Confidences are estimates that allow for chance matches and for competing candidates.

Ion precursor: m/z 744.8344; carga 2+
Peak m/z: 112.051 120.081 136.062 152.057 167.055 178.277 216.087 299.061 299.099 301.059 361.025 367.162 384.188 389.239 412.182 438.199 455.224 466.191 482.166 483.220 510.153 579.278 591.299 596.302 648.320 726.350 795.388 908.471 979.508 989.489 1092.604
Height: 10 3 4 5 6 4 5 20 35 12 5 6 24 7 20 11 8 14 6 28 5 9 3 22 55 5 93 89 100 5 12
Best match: DS[Phospho]NLALFGSDLEK 65%; alternatively DS[Phospho]NLALFGTDVEK 35%
Assigned peaks (first sequence):
| m/z | ion |
|---|---|
| 979.51 | y9 |
| 795.39 | y7 |
| 908.47 | y8 |
| 648.32 | y6 |
| 299.10 | b3-H3PO4 |
| 483.22 | b5-H3PO4 |
| 596.30 | b6-H3PO4 |
| 412.18 | b4-H3PO4 |
| 389.24 | y3 |
| 591.30 | y5 |
| 120.08 | Imm-F |

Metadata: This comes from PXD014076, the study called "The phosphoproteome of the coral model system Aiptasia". Sample from Exaiptasia diaphana. Recorded for this sample: material: whole anemones; extract: TiO2 phosphopeptide enrichment after high pH fractionation. Proteolysis was carried out with trypsin. Charge deconvolution was applied to those fragments whose charge was readable.